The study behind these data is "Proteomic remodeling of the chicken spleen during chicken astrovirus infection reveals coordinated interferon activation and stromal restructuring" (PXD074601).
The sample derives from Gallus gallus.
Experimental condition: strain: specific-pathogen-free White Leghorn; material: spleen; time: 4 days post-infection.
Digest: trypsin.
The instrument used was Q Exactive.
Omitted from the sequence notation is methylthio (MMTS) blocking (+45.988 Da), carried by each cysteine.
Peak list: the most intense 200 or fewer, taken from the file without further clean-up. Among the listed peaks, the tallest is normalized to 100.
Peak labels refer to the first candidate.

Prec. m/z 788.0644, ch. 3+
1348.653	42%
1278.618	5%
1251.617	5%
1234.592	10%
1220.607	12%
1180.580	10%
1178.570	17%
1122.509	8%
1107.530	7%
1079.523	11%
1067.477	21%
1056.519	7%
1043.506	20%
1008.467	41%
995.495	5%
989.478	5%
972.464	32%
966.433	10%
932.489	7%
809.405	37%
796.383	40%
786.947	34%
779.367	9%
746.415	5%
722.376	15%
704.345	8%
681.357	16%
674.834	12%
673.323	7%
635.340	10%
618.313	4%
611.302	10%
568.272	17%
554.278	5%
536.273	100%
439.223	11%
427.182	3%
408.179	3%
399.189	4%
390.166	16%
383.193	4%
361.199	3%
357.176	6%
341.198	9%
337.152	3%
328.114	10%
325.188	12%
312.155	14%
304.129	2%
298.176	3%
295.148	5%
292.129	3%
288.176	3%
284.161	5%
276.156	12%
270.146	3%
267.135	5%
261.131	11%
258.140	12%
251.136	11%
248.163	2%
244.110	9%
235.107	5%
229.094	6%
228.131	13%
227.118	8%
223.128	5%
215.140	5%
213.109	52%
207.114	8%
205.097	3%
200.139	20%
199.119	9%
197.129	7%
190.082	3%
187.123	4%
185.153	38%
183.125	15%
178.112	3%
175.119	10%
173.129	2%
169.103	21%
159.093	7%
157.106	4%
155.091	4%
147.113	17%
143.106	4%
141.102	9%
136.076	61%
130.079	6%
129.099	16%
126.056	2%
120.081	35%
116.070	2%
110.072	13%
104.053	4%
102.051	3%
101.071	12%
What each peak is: 136.076 imm(Y) | 147.113 y1 | 276.156 y2 | 284.161 internal SVP | 312.155 internal PDV | 325.188 internal PNL | 328.114 internal DPD | 357.176 internal LNE | 383.193 internal PDVA | 390.166 internal PYE | 427.182 internal DPDV | 439.223 y3 | 536.273 y4 | 568.272 internal PNLNE | 618.313 y5-17 | 635.340 y5 | 681.357 internal PNLNEI | 722.376 y6 | 809.405 y7 | 972.464 y8 | 1043.506 y9 | 1220.607 b11
Best hit: LVPNLNEIDPDVAYSSVPYEK (confidence 99%)
Modified residues: none; Formula: C107H164N24O36; Theoretical neutral mass: 2361.1740 Da; Error: -1.1 ppm; Matched intensity: 36%; Order not shown by the fragments: L1-D11